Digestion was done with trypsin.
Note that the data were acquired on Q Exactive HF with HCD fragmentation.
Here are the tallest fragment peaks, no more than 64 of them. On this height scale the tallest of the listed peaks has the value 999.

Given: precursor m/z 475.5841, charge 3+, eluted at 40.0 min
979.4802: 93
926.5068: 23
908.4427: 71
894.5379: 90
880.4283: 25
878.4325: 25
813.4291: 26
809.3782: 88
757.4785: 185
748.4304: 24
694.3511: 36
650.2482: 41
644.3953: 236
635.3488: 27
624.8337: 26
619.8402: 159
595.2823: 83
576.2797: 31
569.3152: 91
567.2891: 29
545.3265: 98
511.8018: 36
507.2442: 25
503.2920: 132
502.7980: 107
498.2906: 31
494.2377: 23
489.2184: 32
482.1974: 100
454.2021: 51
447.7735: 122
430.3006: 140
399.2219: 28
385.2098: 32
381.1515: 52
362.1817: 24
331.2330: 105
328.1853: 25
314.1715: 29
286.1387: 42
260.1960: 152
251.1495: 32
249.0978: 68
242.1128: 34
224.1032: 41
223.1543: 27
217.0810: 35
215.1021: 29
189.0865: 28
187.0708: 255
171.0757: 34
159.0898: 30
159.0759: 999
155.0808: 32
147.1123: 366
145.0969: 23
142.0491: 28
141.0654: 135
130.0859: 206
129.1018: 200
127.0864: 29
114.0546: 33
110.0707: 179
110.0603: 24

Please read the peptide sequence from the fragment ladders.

The neutral mass is 1423.730 Da for the 3+ precursor at m/z 475.5841.

y series, read from the C-terminus, beginning at water plus a proton (19.018):
y1 147.1123: +128.0945 = K
y2 260.1960: +113.0837 = L/I
y3 331.2330: +71.0370 = A
y4 430.3006: +99.0676 = V
y5 545.3265: +115.0259 = D
y6 644.3953: +99.0688 = V
y7 757.4785: +113.0832 = L/I
y8 894.5379: +137.0594 = H
Remaining mass between the last y ion and MH+: 530.20 = a stretch of undetermined residues

Partial sequence: {530.20}HLVDVALK. L = Leu or Ile.

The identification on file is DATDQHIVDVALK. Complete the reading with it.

530.20 Da is DATDQ, whose residues add up to 530.197.
Total: 1423.731 Da calculated, 1423.730 Da from the precursor.

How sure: 99%
Peaks accounted for:
110.0707  Imm-H
129.1018  y1-H2O
130.0859  y1-NH3
147.1123  y1
159.0759  a2
187.0708  b2
189.0865  internal TD-CO
215.1021  internal VD
217.0810  internal TD
223.1543  internal HI-CO
251.1495  internal HI
260.1960  y2
286.1387  internal DVA
314.1715  internal VDV
328.1853  internal IVD
331.2330  y3
381.1515  internal DQH
385.2098  internal VDVA
399.2219  internal DVAL
430.3006  y4
447.7735  y8²⁺
482.1974  internal TDQH
489.2184  b9-H2O²⁺
494.2377  internal DQHI
502.7980  y9-H2O²⁺
503.2920  y9-NH3²⁺
511.8018  y9²⁺
545.3265  y5
569.3152  y10²⁺
619.8402  y11²⁺
644.3953  y6
650.2482  b6-H2O
757.4785  y7
894.5379  y8